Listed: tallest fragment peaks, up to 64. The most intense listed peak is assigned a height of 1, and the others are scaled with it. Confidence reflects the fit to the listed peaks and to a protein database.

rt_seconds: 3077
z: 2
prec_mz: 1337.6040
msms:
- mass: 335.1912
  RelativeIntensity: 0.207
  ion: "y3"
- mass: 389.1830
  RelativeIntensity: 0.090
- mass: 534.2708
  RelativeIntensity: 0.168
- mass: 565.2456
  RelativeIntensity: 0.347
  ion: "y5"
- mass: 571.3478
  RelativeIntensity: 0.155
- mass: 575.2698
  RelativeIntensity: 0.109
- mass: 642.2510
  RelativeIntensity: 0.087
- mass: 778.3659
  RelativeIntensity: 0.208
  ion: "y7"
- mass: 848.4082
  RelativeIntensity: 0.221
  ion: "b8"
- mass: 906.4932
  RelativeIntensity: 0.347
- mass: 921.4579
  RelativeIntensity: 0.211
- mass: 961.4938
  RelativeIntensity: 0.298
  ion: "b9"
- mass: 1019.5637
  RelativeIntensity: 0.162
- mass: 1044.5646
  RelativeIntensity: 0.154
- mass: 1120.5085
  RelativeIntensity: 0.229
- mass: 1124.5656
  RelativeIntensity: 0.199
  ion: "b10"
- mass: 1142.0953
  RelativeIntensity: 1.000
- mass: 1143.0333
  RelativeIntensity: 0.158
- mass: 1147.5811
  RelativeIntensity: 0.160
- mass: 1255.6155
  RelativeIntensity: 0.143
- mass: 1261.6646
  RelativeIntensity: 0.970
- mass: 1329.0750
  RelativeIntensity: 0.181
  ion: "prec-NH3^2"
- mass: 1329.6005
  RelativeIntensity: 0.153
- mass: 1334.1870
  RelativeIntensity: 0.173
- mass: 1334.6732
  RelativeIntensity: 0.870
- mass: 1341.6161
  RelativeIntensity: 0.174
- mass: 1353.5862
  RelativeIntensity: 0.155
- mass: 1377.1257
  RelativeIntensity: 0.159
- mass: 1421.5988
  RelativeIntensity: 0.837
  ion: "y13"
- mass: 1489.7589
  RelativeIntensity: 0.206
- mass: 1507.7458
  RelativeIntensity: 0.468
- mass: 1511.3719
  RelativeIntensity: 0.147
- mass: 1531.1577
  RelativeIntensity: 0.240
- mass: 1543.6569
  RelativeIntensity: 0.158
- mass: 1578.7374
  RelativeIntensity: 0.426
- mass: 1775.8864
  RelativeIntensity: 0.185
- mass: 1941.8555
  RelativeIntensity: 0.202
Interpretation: ALYGESINLYEPNDSTENVDDSTK
P(correct): 90%
Alternative assignments: none
Mods: none; Calculated mass: 2673.1930 Da; Precursor error: +0.2 ppm; Cleavages seen: 7 of 23; Neutral mass: 2673.193 Da; Order not shown by the fragments: A1-N8, P12-E17, N18-V19, S22-K24

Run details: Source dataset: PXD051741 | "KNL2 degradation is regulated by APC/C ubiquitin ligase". Sample from Arabidopsis thaliana. The sample: extract: IgG bead affinity purification, in-gel tryptic digest. The peptides result from digestion with trypsin. These spectra were measured on maXis.